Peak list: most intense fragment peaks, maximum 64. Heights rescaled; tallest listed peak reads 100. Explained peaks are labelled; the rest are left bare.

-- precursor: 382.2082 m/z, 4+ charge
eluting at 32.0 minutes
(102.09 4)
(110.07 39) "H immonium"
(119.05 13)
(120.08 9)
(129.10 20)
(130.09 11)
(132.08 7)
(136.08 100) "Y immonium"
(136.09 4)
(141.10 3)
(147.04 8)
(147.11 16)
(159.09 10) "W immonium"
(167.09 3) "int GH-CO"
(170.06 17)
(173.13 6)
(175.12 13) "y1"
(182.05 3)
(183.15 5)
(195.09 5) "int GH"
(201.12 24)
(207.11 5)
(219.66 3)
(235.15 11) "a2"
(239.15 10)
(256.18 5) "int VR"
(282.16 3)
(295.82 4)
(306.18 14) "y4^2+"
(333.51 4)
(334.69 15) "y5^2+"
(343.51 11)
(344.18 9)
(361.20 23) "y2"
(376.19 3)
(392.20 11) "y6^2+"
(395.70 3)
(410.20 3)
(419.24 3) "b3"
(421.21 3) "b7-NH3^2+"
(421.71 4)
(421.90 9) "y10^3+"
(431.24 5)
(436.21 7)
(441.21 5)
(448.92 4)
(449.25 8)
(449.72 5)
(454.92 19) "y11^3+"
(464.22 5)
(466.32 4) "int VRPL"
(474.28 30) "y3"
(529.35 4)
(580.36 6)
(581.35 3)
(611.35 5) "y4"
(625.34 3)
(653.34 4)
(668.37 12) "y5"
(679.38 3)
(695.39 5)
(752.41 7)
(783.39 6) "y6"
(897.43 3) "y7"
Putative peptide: YVRPLNN(+0.98)GHLWR, 0.99
Molecular formula: C70H104N22O17; Precursor mass error: +5.7 ppm; Backbone bonds with an ion: 10 of 11; Protein: Large ribosomal subunit protein uL16m (MRPL16, P38064); Residues: 100-111; Organism: Saccharomyces cerevisiae; Precursor neutral mass: 1524.804 Da; Order not shown by the fragments: P4-L5

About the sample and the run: The sample was obtained from Saccharomyces cerevisiae. Proteolytic enzyme: trypsin. Fragmentation | HCD.